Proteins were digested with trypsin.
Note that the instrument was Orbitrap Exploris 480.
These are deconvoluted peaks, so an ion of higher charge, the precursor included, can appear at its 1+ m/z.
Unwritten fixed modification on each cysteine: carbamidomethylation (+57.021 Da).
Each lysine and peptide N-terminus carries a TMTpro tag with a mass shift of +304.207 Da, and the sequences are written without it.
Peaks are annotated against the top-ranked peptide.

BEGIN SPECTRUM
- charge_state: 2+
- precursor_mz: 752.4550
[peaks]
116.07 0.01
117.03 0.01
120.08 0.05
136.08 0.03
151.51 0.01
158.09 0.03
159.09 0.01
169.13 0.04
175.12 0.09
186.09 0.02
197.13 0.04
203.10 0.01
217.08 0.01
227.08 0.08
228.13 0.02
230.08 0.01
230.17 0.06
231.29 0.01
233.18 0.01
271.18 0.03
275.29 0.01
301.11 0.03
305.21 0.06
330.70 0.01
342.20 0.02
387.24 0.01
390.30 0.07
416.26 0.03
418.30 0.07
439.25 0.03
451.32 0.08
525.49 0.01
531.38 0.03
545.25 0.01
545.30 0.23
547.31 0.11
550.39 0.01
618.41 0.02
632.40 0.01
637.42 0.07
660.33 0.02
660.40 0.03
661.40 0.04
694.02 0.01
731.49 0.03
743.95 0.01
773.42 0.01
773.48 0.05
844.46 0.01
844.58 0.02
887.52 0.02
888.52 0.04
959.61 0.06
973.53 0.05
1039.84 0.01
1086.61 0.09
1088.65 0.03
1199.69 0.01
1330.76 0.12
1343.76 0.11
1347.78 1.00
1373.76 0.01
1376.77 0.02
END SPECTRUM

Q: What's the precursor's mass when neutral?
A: In daltons, 1502.895, from (m/z − 1.00728) × 2.

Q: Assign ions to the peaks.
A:
158.09  y1-NH3
175.12  y1
271.18  y2-NH3
305.21  whole tag
342.20  int LLD
390.30  a1
416.26  y3
418.30  b1
531.38  b2
545.30  y4
618.41  b3
660.33  y5
731.49  b4
773.42  y6
844.58  b5
959.61  b6
973.53  y8
1086.61  y9
1088.65  b7
1199.69  b8-NH3

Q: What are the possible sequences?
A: ILSLLDEQLR, very strong

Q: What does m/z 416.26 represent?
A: m/z 416.26 corresponds to y3, i.e. the last 3 residues (QLR), charge 1+.